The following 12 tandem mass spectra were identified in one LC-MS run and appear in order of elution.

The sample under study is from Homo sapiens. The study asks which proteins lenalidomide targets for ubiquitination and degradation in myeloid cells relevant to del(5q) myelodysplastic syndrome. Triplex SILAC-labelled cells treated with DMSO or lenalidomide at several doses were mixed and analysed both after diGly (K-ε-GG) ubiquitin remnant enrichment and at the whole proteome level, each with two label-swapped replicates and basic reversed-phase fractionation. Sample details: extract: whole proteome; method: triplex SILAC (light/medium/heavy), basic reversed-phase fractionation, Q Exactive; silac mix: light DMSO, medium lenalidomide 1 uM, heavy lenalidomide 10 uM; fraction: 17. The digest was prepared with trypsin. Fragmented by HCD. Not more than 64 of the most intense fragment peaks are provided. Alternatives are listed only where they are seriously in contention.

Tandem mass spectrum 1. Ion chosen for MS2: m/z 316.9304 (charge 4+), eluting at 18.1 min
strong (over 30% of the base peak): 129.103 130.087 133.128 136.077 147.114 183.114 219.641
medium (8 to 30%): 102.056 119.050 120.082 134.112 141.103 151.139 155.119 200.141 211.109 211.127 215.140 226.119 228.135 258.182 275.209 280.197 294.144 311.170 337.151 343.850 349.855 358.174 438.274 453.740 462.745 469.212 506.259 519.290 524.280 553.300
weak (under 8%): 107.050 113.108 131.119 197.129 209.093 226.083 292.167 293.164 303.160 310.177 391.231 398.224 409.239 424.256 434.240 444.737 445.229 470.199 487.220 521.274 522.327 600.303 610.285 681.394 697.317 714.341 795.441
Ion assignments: Imm-E 102.056; y1-H2O+ 129.103; y1-NH3+ 130.087; Imm-Y 136.077; y1+ 147.114; a2+ 200.141; b2-NH3+ 211.109; y3-NH3++ 211.127; y3++ 219.641; b2+ 228.135; y2-NH3+ 258.182; y2+ 275.209; int. YK 292.167; int. NKD 358.174; y6++ 398.224; y3+ 438.274; y7-H2O++ 453.740; y7++ 462.745; int. ENKD 487.220; y8++ 519.290; y4+ 553.300; y5+ 681.394; y6+ 795.441
Peptide call: LNLENKDYKK
Chance of being right: 99%
Mods: none
Error: +8.0 ppm
Backbone bonds with an ion: 8 of 9
From protein: Bifunctional glutamate/proline--tRNA ligase (EPRS1, P07814)
Measured neutral mass: 1263.692 Da
Order not shown by the fragments: L1-N2

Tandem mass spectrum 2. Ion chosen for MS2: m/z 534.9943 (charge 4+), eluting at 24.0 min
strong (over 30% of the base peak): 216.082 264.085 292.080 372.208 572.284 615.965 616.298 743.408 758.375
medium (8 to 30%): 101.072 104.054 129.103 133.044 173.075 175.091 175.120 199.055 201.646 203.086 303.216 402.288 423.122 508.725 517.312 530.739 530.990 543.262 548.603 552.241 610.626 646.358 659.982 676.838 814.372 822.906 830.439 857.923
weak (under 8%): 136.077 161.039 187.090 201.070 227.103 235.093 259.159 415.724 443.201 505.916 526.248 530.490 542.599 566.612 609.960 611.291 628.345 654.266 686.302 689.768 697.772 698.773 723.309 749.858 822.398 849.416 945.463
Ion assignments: Imm-Q 101.072; Imm-M 104.054; a1+ 133.044; Imm-Y 136.077; int. MA-CO 175.091; y1+ 175.120; y3++ 201.646; int. MA 203.086; int. PE 227.103; y4++ 259.159; a2+ 264.085; b2+ 292.080; y2+ 303.216; y6++ 372.208; y3+ 402.288; y7++ 415.724; b3+ 423.122; y12+++ 505.916; y4+ 517.312; precursor-H2O++++ 530.490; precursor-NH3++++ 530.739; precursor-NH3++++ 13C 530.990; y13+++ 548.603; y14+++ 572.284; y15+++ 615.965; y15+++ 13C 616.298; y5-H2O+ 628.345; y5+ 646.358; b10++ 654.266; y11++ 676.838; b11++ 697.772; y6+ 743.408; y12-NH3++ 749.858; y12++ 758.375; y13++ 822.398; y7+ 830.439; y14-NH3++ 849.416; y14++ 857.923; y8+ 945.463
Peptide call: C[Carbamidomethyl]MMAQYNRHDSPEDVKR
Chance of being right: 99%
Mods: carbamidomethylation on C1
Error: +8.5 ppm
Backbone bonds with an ion: 13 of 16
From protein: Stress-induced-phosphoprotein 1 (STIP1, P31948)
Measured neutral mass: 2135.948 Da
Order not shown by the fragments: C1-M2, N7-H9

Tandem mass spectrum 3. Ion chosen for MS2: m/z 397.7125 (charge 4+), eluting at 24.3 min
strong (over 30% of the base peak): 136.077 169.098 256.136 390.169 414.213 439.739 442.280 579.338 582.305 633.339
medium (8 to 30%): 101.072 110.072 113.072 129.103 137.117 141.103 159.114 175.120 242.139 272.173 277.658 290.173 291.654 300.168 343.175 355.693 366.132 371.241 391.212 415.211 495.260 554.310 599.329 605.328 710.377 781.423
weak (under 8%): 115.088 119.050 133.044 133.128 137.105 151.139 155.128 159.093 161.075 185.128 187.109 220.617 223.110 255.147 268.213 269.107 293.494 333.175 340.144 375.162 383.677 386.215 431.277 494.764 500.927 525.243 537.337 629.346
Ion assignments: Imm-Q 101.072; Imm-H 110.072; int. AP-CO 141.103; int. AP 169.098; y1+ 175.120; y2-NH3+ 255.147; b5++ 256.136; int. MH 269.107; y2+ 272.173; y5++ 290.173; b6++ 291.654; y8+++ 293.494; int. AMH 340.144; b3+ 343.175; y6++ 355.693; y3+ 371.241; a4+ 386.215; y7++ 391.212; b4+ 414.213; y8++ 439.739; y4+ 442.280; y9-NH3++ 495.260; a6+ 554.310; y5+ 579.338; b6+ 582.305; y6+ 710.377; y7+ 781.423
Peptide call: ADRAPAQPAMHAVPR
Chance of being right: 99%
Mods: none
Error: +6.9 ppm
Backbone bonds with an ion: 12 of 14
From protein: F-box/LRR-repeat protein 18 (FBXL18, Q96ME1)
Measured neutral mass: 1586.821 Da
Order not shown by the fragments: A1-R3

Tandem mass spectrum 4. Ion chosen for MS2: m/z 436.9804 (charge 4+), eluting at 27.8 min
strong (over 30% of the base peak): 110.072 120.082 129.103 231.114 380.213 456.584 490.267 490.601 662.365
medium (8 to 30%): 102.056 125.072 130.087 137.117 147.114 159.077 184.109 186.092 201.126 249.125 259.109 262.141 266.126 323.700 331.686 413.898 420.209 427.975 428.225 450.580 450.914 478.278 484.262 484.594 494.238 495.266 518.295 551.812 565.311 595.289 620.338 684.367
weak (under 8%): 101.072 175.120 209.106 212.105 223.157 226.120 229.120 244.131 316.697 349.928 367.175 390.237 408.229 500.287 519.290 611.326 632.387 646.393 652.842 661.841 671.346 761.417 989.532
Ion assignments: Imm-Q 101.072; a1+ 102.056; Imm-H 110.072; Imm-F 120.082; y1-H2O+ 129.103; y1-NH3+ 130.087; y1+ 147.114; int. TG 159.077; int. ID-CO 201.126; int. AH 209.106; int. ID 229.120; y2-H2O+ 244.131; a2+ 249.125; b2-H2O+ 259.109; y2+ 262.141; int. GAH 266.126; y5++ 323.700; int. TGAH 367.175; y3+ 390.237; y10+++ 413.898; y12+++ 456.584; y13+++ 490.267; y13+++ 13C 490.601; y8++ 495.266; y4-H2O+ 500.287; y4+ 518.295; y9++ 551.812; y10++ 620.338; y5+ 646.393; y12++ 684.367; y6+ 761.417; y8+ 989.532
Peptide call: EFTGAHIDIDKQKDK
Chance of being right: 99%
Mods: none
Error: +7.6 ppm
Backbone bonds with an ion: 11 of 14
From protein: Ankyrin repeat domain-containing protein 17 (ANKRD17, O75179)
Measured neutral mass: 1743.892 Da
Order not shown by the fragments: E1-F2, G4-A5, D8-I9

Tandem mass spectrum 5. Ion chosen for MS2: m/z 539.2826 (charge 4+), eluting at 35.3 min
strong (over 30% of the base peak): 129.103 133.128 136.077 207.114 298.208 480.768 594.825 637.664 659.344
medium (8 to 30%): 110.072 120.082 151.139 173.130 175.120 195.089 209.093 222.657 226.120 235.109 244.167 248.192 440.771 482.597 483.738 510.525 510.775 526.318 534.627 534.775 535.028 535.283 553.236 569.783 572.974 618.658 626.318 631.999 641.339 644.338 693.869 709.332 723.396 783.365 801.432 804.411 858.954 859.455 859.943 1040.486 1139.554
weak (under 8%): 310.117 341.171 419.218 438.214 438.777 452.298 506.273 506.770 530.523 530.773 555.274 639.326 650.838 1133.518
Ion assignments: Imm-H 110.072; y1+ 175.120; y3++ 222.657; b2-H2O+ 226.120; int. GHD 310.117; b8++ 419.218; b4+ 438.214; y8++ 480.768; y12+++ 482.597; b9++ 483.738; y18++++ 510.525; y18++++ 13C 510.775; y14+++ 534.627; precursor-H2O++++ 534.775; precursor-NH3++++ 535.028; precursor-NH3++++ 13C 535.283; b5+ 553.236; y15+++ 572.974; y10++ 594.825; y16+++ 618.658; y17+++ 637.664; y11-NH3++ 650.838; y11++ 659.344; b7+ 709.332; y12++ 723.396; y14++ 801.432; y15++ 858.954; y15++ 13C 859.455
Peptide call: DKGHDGVKELDSLNSDRLR
Chance of being right: 99%
Mods: none
Error: +8.7 ppm
Backbone bonds with an ion: 11 of 18
From protein: D-beta-hydroxybutyrate dehydrogenase, mitochondrial (BDH1, Q02338)
Measured neutral mass: 2153.101 Da
Order not shown by the fragments: G6-V7, L10-D11, S12-D16, R17-L18

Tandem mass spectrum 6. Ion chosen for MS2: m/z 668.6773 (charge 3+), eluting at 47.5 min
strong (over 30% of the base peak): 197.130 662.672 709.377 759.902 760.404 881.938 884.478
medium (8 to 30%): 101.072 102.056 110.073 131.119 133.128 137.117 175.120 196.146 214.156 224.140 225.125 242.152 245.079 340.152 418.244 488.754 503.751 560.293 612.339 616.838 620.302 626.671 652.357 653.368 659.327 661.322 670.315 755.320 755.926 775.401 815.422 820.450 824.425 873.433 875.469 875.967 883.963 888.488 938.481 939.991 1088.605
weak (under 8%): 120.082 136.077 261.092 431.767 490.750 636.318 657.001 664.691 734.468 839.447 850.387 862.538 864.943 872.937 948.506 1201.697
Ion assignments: a1+ 101.072; Imm-E 102.056; y1+ 175.120; a2+ 214.156; b2-H2O+ 224.140; b2-NH3+ 225.125; b2+ 242.152; int. DE 245.079; b3-NH3+ 340.152; y4+ 418.244; y9++ 503.751; y10++ 560.293; y11++ 616.838; y6+ 620.302; y12++ 652.357; precursor-H2O+++ 662.672; y13++ 709.377; b7-NH3+ 755.320; y14++ 759.902; y14++ 13C 760.404; y15-H2O++ 815.422; y15++ 824.425; y16-H2O++ 872.937; y16-H2O++ 13C 873.433; y16++ 881.938; y17++ 938.481
Peptide call: QLDETNALLRTESDTAAR
Chance of being right: 99%
Mods: none
Error: +9.0 ppm
Backbone bonds with an ion: 12 of 17
From protein: Rho-associated protein kinase 2 (ROCK2, O75116)
Measured neutral mass: 2003.010 Da
Order not shown by the fragments: R10-E12, S13-D14, T15-A17

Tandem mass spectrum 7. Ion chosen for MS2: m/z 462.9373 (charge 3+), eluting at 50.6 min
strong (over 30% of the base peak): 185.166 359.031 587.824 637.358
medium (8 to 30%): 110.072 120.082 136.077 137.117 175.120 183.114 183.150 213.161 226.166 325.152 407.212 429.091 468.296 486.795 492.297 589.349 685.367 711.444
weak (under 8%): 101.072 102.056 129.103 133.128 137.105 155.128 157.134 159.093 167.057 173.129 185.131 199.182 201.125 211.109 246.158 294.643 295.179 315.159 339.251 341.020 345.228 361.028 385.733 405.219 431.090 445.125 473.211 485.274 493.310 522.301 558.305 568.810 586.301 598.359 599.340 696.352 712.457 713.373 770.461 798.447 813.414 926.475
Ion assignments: Imm-F 120.082; y1+ 175.120; a2+ 185.166; b2+ 213.161; y2+ 246.158; y5++ 295.179; y3+ 345.228; int. SDRN 473.211; y8++ 486.795; y4+ 492.297; y10++ 587.824; y5+ 589.349; y11++ 637.358; b6+ 685.367; a7+ 770.461; b7+ 798.447
Peptide call: IVSDRNLPFVAR
Chance of being right: 99%
Mods: none
Error: +8.7 ppm
Backbone bonds with an ion: 9 of 11
From protein: Tuberin (TSC2, P49815)
Measured neutral mass: 1385.790 Da
Order not shown by the fragments: S3-D4, R5-N6

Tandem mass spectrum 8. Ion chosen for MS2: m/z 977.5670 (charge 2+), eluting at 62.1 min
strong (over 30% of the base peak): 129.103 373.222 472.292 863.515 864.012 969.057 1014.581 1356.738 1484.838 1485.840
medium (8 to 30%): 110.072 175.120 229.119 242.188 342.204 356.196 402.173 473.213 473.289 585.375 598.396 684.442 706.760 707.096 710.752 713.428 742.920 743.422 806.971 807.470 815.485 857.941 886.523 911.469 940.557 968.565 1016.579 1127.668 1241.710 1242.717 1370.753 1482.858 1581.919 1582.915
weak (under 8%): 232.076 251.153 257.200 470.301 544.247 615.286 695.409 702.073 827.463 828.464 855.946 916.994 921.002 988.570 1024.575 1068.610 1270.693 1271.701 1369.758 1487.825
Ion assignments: y1+ 175.120; b2+ 229.119; int. LK 242.188; int. KK 257.200; b3+ 342.204; y3-NH3+ 356.196; y3+ 373.222; b4+ 470.301; y4+ 472.292; y5+ 585.375; b5+ 598.396; y6+ 684.442; b6-H2O+ 695.409; b6+ 713.428; y13++ 742.920; y13++ 13C 743.422; y14++ 806.971; y14++ 13C 807.470; y7+ 815.485; b7+ 827.463; y15++ 863.515; y15++ 13C 864.012; y8+ 886.523; b8+ 940.557; precursor-H2O++ 968.565; precursor-NH3++ 969.057; y9+ 1014.581; b9+ 1068.610; y10+ 1127.668; y11+ 1241.710; y11+ 13C 1242.717; b11+ 1270.693; b11+ 13C 1271.701; y12+ 1356.738; b12+ 1369.758; b12+ 13C 1370.753; b13+ 1482.858; y13+ 1484.838; y13+ 13C 1485.840; b14+ 1581.919; b14+ 13C 1582.915
Peptide call: LDLKKDNIQAMVIVPTR
Chance of being right: 99%
Mods: none
Error: +5.8 ppm
Backbone bonds with an ion: 14 of 16
From protein: Probable ATP-dependent RNA helicase DDX6 (DDX6, P26196)
Measured neutral mass: 1953.119 Da
Order not shown by the fragments: L1-D2, P15-T16

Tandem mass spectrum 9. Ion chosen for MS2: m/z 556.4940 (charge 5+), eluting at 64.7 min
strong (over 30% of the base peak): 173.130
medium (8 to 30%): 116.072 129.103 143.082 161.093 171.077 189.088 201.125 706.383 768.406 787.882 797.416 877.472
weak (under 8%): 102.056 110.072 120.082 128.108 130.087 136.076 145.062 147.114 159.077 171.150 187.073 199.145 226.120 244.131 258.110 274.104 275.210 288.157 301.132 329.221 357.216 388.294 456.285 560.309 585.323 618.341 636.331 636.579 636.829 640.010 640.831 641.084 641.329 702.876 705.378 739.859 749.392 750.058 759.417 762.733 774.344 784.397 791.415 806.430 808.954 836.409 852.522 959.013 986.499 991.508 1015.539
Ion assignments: Imm-E 102.056; Imm-H 110.072; y1-H2O+ 129.103; y1-NH3+ 130.087; Imm-Y 136.076; int. SG 145.062; y1+ 147.114; int. GE-CO 159.077; int. ST-CO 161.093; int. ST-H2O 171.077; a2+ 173.130; int. GE 187.073; int. ST 189.088; b2+ 201.125; int. DK 244.131; int. SGE 274.104; y2+ 275.210; b3+ 288.157; int. YH 301.132; int. LDK 357.216; y3+ 388.294; y10++ 560.309; y16+++ 585.323; y13++ 702.876; y6+ 705.378; y19+++ 706.383; y20+++ 749.392; y14++ 759.417; y21+++ 768.406; y22+++ 797.416; y7+ 806.430; y15++ 808.954; y8+ 877.472; y17++ 959.013; y9+ 991.508
Peptide call: SLSTSGESLYHVLGLDKNATSDDIKK
Chance of being right: 99%
Mods: none
Error: +9.1 ppm
Backbone bonds with an ion: 19 of 25
From protein: DnaJ homolog subfamily C member 5 (DNAJC5, Q9H3Z4)
Measured neutral mass: 2777.434 Da
Order not shown by the fragments: S1-L2, S8-L9, G14-D16, S21-D23

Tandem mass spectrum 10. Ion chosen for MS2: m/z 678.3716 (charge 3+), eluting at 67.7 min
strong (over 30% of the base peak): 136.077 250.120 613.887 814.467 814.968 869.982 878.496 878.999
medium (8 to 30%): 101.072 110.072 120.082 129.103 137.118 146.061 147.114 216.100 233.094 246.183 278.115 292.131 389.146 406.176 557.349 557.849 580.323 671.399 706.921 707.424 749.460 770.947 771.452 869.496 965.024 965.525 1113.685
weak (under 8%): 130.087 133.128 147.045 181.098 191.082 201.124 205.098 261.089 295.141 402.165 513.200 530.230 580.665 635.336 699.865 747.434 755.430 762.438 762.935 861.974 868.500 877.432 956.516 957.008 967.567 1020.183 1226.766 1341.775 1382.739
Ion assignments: Imm-Q 101.072; Imm-F 120.082; y1-H2O+ 129.103; y1-NH3+ 130.087; Imm-Y 136.077; y1+ 147.114; int. FG 205.098; int. QS 216.100; y2+ 246.183; a2+ 250.120; b2-NH3+ 261.089; b2+ 278.115; int. YQ 292.131; b3-NH3+ 389.146; int. SQAD 402.165; b3+ 406.176; y10++ 557.349; y10++ 13C 557.849; y11++ 613.887; y12++ 671.399; y13++ 706.921; y13++ 13C 707.424; y14-NH3++ 762.438; y14-NH3++ 13C 762.935; y14++ 770.947; y14++ 13C 771.452; y15++ 814.467; y15++ 13C 814.968; y16-H2O++ 869.496; y16-NH3++ 869.982; y16++ 878.496; y16++ 13C 878.999; y10+ 1113.685; y11+ 1226.766
Peptide call: NYQSQADIPIRSPFGIVK
Chance of being right: 99%
Mods: none
Error: +9.2 ppm
Backbone bonds with an ion: 9 of 17
From protein: Zinc finger protein 638 (ZNF638, Q14966)
Measured neutral mass: 2032.093 Da
Order not shown by the fragments: N1-Y2, P9-I16

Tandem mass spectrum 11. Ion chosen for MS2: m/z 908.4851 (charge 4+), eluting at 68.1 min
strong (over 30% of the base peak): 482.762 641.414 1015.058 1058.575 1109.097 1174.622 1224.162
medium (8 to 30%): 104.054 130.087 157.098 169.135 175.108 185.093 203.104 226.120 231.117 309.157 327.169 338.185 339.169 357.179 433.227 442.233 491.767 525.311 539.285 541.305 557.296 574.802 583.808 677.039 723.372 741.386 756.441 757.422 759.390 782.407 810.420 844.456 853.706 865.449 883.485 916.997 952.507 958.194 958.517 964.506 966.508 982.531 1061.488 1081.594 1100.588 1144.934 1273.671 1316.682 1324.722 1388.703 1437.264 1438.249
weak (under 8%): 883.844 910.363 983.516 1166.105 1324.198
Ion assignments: Imm-M 104.054; a2+ 175.108; b2-H2O+ 185.093; b2+ 203.104; int. PQ 226.120; int. VM 231.117; int. PQT-H2O 309.157; int. PQT 327.169; int. TPSA 357.179; int. PSATSL 557.296; y5+ 641.414; y18+++ 677.039; b8-H2O+ 741.386; y6+ 756.441; b8+ 759.390; y16++ 916.997; y26+++ 958.194; b10-H2O+ 966.508; y18++ 1015.058; y19++ 1058.575; y20-NH3++ 1100.588; y20++ 1109.097; y21-NH3++ 1166.105; y21++ 1174.622; y22++ 1224.162; y23++ 1273.671; y24++ 1324.198; b28++ 1438.249
Peptide call: TTPSATSLPQTVVMTSPVTLTSQTTKTDDPQLKR
Chance of being right: 90%
Mods: none
Error: +8.0 ppm
Backbone bonds with an ion: 12 of 33
From protein: Cyclic AMP-dependent transcription factor ATF-1 (ATF1, P18846)
Measured neutral mass: 3629.911 Da
Order not shown by the fragments: P3-L8, P9-Q10, P17-V18, T19-D28, P30-R34

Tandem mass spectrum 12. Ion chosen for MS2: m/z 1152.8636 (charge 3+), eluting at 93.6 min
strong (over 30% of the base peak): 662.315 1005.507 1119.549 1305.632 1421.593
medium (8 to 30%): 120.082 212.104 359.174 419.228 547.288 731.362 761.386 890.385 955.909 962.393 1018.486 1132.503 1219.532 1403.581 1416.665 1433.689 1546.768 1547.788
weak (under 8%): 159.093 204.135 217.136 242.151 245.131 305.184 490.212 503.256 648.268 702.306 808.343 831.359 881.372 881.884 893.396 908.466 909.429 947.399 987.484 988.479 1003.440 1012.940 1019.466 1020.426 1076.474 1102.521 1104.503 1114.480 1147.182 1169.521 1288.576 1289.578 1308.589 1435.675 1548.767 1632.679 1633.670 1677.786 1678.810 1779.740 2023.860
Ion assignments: Imm-F 120.082; Imm-W 159.093; y2+ 204.135; int. PN 212.104; int. PF-CO 217.136; int. LQ 242.151; int. PF 245.131; y3+ 305.184; int. PNF 359.174; y4+ 419.228; int. PNFM 490.212; y10++ 503.256; y6+ 547.288; y7+ 662.315; b6+ 702.306; int. PNFMLQ 731.362; y8+ 761.386; b15-NH3++ 808.343; b7+ 831.359; b16-H2O++ 881.372; b16-NH3++ 881.884; b16++ 890.385; y9+ 908.466; b17-NH3++ 947.399; b17++ 955.909; b8+ 962.393; y10-H2O+ 987.484; y10-NH3+ 988.479; b18-H2O++ 1003.440; y10+ 1005.507; y18++ 1018.486; b19++ 1076.474; y11-NH3+ 1102.521; a10+ 1104.503; b10-H2O+ 1114.480; y11+ 1119.549; b10+ 1132.503; precursor-NH3+++ 1147.182; b20++ 1169.521; b11+ 1219.532; y12+ 1305.632; b13-H2O+ 1403.581; y13-NH3+ 1416.665; b13+ 1421.593; y13+ 1433.689; y14+ 1546.768; b15+ 1632.679; b15+ 13C 1633.670; b16+ 1779.740; b18+ 2023.860
Peptide call: ETEARDEMGLSSDPNFMLQWNPFVDGANTGK
Chance of being right: 99%
Mods: none
Error: +8.4 ppm
Backbone bonds with an ion: 20 of 30
From protein: Mitogen-activated protein kinase kinase kinase kinase 5 (MAP4K5, Q9Y4K4)
Measured neutral mass: 3455.569 Da
Order not shown by the fragments: E1-D6, G9-L10, S12-D13, P14-N15, G26-A27, G30-K31